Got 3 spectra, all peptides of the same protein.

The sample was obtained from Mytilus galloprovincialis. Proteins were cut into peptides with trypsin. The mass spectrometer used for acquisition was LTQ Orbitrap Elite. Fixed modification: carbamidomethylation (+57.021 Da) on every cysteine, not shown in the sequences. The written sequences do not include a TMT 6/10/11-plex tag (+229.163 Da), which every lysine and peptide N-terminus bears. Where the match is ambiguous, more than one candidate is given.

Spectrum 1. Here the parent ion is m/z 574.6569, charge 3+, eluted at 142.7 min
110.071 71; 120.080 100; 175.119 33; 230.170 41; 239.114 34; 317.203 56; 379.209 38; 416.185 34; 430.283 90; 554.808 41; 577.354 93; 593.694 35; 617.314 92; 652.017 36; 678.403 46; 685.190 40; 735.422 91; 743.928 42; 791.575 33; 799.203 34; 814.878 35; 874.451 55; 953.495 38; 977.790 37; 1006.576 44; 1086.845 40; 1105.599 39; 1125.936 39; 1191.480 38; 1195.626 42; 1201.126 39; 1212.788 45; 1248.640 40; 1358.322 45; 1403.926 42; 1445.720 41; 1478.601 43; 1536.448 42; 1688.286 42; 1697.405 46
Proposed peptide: SLFTGLSAVTHFGR
Certainty: almost certain
What each peak is: 120.080 [imm F], 577.354 [b3], 617.314 [y5], 735.422 [b5], 430.283 [b2], 110.071 [imm H], 317.203 [b1], 874.451 [y8], 678.403 [b4], 1006.576 [b8], 230.170 [tag ion], 379.209 [y3], 239.114 [int TH], 175.119 [y1]

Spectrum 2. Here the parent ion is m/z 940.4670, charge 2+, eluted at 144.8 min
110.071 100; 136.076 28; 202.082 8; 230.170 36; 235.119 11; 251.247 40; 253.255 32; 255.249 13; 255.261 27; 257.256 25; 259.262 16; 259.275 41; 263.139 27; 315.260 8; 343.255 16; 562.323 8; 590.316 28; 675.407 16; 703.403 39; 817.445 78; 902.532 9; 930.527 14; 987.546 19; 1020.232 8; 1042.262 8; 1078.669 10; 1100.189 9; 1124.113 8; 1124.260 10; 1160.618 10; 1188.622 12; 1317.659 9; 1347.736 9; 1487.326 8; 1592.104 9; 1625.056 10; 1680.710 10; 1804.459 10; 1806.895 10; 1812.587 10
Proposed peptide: ISCLNLGSNEYHPF
Certainty: almost certain
What each peak is: 110.071 [imm H], 817.445 [b5], 703.403 [b4], 230.170 [tag ion], 136.076 [imm Y], 590.316 [b3], 263.139 [y2], 987.546 [b7], 343.255 [b1], 675.407 [a4], 930.527 [b6], 1188.622 [b9], 235.119 [int HP], 902.532 [a6], 1317.659 [b10], 315.260 [a1], 202.082 [int SN], 562.323 [a3]

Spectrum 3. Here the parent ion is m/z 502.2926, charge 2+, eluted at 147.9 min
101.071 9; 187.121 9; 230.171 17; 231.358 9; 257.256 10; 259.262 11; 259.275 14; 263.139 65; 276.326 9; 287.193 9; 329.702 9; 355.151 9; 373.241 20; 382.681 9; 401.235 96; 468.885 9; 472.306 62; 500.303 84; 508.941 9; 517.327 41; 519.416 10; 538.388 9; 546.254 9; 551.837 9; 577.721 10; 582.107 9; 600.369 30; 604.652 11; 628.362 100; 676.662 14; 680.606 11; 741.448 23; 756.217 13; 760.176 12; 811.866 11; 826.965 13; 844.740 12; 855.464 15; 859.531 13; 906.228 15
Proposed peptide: GNVQLPF
Certainty: highly likely
What each peak is: 628.362 [b4], 401.235 [b2], 500.303 [b3], 263.139 [y2], 472.306 [a3], 600.369 [a4], 741.448 [b5], 373.241 [a2], 230.171 [tag ion], 287.193 [b1], 101.071 [imm Q]

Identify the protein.
NAD(P)H oxidase (H2O2-forming) (MGAL_10B003361, A0A8B6EV54).

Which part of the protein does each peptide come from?
GNVQLPF (132-138), ISCLNLGSNEYHPF (1253-1266), SLFTGLSAVTHFGR (1428-1441).

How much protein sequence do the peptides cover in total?
In residues: 35 of 1497, or 2%.